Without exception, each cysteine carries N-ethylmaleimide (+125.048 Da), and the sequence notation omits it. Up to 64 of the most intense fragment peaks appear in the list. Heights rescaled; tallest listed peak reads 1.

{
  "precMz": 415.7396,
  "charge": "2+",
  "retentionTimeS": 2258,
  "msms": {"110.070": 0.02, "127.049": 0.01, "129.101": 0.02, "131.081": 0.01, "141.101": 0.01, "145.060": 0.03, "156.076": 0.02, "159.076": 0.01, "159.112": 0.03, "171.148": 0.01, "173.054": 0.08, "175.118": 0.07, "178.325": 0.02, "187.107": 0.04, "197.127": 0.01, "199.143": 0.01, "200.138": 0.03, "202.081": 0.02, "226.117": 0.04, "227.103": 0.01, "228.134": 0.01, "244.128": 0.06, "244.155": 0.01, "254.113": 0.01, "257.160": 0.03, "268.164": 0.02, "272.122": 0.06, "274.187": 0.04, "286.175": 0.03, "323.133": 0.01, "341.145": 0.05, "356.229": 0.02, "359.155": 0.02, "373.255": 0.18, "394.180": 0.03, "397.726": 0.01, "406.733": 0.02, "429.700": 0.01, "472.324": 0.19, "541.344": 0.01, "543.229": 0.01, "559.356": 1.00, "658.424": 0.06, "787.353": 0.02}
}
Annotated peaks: y1 +R 175.118; y2 +V 274.187; y3 +V 373.255; y4 +V 472.324; y5 +S 559.356; y6 +V 658.424; b2 +DG 173.054; b3 +V 272.122; b4 +S 359.155; y2-NH3 257.160; y3-NH3 356.229; y5-H2O 541.344; b3-H2O 254.113; b4-H2O 341.145; a2 145.060; a3 244.128; precursor-H2O(2+) 406.733; int. VS-CO 159.112; int. VV-CO 171.148; int. VS 187.107; int. VV 199.143; int. VSV-H2O 268.164; int. VSV 286.175
Candidate sequences: {"DGVSVVVR": "99%"}
Mods: none | Elemental formula: C35H63N11O12 | Monoisotopic mass: 829.4658 Da | Precursor mass error: -1.3 ppm | Intensity explained: 85% | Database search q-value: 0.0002 | Order taken from the database: D1-G2

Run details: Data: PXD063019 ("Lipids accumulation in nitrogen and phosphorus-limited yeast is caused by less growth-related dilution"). The study's record names Yarrowia lipolytica and Rhodotorula toruloides. The sample: strain: IFO0880; material: cells; method: label-free data-dependent acquisition, Orbitrap Fusion Lumos. Proteins were cut into peptides with trypsin. Peptide fragmentation: HCD.